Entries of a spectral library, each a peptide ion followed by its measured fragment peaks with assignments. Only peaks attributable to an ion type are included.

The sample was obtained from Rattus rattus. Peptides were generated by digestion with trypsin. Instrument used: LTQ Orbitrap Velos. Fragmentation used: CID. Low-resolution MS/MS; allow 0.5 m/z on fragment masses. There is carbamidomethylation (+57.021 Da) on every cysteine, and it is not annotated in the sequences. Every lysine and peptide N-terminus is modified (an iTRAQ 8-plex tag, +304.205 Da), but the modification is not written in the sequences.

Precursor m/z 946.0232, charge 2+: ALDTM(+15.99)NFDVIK
376.36	45	b1
451.40	87	y1
452.39	11	y1+i
489.40	26	b2
564.48	25	y2
604.43	100	b3
605.41	16	b3+i
663.58	61	y3
664.63	15	y3+i
705.50	12	b4
778.61	21	y4
852.60	10	b5
966.50	10	b6
1039.71	13	y6
1113.69	10	b7
1228.68	51	b8
1229.65	31	b8+i
1287.73	40	y8
1288.75	25	y8+i
1327.67	28	b9
1328.66	18	b9+i
1402.79	14	y9
1403.73	10	y9+i
1440.77	43	b10
1441.77	33	b10+i
1515.85	16	y10
1516.89	15	y10+i
Assignment confidence: 0.99

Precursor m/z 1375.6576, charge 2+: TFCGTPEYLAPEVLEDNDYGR
395.33	100	y3
396.16	20	y3+i
492.25	12	y4-H2O
553.37	13	b2
624.28	41	y5
739.43	15	y6
742.54	11	a4
770.51	7	b4
843.56	12	a5
853.69	8	b5-H2O
868.39	6	y7
871.49	11	b5
981.63	12	y8
1097.77	9	b7
1209.51	11	y10
1260.65	33	b8
1261.49	11	b8+i
1289.61	19	y11-NH3
1290.71	13	y11-NH3+i
1306.67	60	y11
1426.87	8	b10-H2O
1444.88	15	b10
1445.74	16	b10+i
1490.89	13	y13
1653.88	11	y14
1670.95	7	b12
1672.06	8	b12+i
1862.92	11	y16-NH3
1879.92	60	y16
1880.93	55	y16+i
1883.14	8	b14
1994.22	10	b15-H2O
Assignment confidence: 0.90

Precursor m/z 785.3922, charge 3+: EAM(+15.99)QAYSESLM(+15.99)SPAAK
434.32	11	b1
451.35	29	y1
522.43	21	y2
551.32	7	b7²⁺
593.48	6	y3
650.58	42	b9-H2O²⁺
690.55	100	y4
691.63	17	y4+i
833.19	21	b12²⁺
851.60	17	b5
852.48	6	b5+i
872.60	13	b13-H2O²⁺
906.62	25	y6-H2O
907.77	8	y6-H2O+i
916.97	16	b14²⁺
924.64	33	y6
943.54	11	b15-H2O²⁺
1014.64	35	b6
1015.64	16	b6+i
1101.61	8	b7
1230.68	13	b8
1430.74	19	b10
1431.72	10	b10+i
Assignment confidence: 0.90